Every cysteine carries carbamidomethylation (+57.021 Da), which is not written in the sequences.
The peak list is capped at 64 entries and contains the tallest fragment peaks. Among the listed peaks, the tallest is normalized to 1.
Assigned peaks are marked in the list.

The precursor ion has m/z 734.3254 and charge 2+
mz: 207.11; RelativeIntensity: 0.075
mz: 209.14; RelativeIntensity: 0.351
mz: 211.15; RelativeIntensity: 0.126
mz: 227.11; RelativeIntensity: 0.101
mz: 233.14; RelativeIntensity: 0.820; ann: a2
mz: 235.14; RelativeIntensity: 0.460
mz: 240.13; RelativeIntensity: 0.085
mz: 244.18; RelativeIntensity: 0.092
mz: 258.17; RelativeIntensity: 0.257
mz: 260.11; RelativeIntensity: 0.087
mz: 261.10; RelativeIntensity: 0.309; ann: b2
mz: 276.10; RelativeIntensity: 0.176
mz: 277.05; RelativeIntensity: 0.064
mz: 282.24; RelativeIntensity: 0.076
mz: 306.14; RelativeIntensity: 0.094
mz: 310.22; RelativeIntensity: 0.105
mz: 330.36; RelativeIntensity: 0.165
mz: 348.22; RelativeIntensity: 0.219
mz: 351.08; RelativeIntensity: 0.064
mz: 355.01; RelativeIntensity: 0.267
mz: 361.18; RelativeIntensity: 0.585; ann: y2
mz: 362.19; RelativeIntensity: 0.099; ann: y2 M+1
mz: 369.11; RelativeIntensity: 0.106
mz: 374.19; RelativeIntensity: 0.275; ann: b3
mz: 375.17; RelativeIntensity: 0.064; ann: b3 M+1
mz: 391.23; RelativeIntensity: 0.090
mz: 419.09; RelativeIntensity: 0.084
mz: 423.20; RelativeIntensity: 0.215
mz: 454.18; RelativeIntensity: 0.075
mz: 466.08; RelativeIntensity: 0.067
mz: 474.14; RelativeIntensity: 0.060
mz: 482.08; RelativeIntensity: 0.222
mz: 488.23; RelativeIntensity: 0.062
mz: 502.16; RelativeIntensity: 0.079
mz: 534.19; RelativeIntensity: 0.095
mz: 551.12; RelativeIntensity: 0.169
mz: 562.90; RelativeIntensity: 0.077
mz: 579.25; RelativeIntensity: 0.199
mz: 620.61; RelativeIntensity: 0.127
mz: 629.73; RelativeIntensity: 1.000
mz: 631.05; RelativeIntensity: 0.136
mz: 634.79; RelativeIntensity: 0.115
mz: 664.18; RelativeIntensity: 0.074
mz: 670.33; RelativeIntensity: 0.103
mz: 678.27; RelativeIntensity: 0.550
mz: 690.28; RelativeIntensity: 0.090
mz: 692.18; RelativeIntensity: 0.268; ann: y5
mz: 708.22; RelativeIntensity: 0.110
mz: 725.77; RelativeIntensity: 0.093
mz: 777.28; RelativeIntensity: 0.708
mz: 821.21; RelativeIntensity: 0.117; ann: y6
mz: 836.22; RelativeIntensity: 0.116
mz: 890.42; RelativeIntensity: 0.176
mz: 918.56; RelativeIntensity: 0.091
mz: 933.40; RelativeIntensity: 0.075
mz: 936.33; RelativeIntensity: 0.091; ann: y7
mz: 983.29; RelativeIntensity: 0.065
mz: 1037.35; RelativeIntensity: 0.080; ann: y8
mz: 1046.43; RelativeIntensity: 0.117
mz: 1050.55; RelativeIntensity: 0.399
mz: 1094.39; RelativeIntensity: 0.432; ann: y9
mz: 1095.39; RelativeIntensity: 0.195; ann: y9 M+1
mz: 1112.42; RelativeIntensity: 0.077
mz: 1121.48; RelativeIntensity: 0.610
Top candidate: M[+15.9949]IIGTDEESDWR (confidence 0.99)
Modifications: oxidation on M1 | Elemental formula: C61H94N16O24S | Precursor error: +1.0 ppm | Share of listed intensity explained: 26% | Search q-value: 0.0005 | Measured neutral mass: 1466.636 Da | Stretches of unproven order: M1-I2, E8-D10, W11-R12

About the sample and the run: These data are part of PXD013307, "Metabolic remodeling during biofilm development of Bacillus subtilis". This sample is of Bacillus subtilis subsp. subtilis NCIB 3610 = ATCC 6051 = DSM 10 origin. Experimental condition: strain: NCIB 3610; material: pellicle biofilm cells; time: 32 h. The protease used was trypsin. Fragmented by HCD. Fragment tolerance: 0.5 m/z.